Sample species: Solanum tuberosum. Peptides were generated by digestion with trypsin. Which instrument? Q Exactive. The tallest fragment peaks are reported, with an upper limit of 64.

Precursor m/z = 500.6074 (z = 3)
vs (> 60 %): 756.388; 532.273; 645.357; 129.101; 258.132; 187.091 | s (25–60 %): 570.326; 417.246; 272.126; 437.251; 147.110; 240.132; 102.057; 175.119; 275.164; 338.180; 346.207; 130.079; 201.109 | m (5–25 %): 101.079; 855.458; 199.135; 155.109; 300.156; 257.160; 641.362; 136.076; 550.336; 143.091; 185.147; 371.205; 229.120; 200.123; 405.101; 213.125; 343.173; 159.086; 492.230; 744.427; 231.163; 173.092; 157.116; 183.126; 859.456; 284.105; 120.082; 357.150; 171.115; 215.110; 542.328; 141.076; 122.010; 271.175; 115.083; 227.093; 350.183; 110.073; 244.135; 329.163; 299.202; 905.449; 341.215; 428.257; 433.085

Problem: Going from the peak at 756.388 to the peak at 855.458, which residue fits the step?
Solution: For a gap of 99.070, the match is valine (V), with residue mass 99.068.

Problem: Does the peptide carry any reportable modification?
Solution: None.

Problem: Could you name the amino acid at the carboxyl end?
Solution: Residue: lysine (K).

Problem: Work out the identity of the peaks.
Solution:
* 102.06 = imm(E)
* 129.10 = y1-H2O
* 147.11 = y1
* 257.16 = y2-H2O
* 272.13 = internal-AEA
* 300.16 = internal-VAE
* 346.21 = y3
* 417.25 = y4
* 532.27 = y5
* 542.33 = a6
* 570.33 = b6
* 641.36 = b7
* 645.36 = y6
* 744.43 = y7
* 756.39 = b8
* 855.46 = b9
* 859.46 = y8

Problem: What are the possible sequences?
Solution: KVAEAAADVLDAAQK, firm, 99%

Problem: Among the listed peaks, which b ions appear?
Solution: b6, b7, b8 and b9.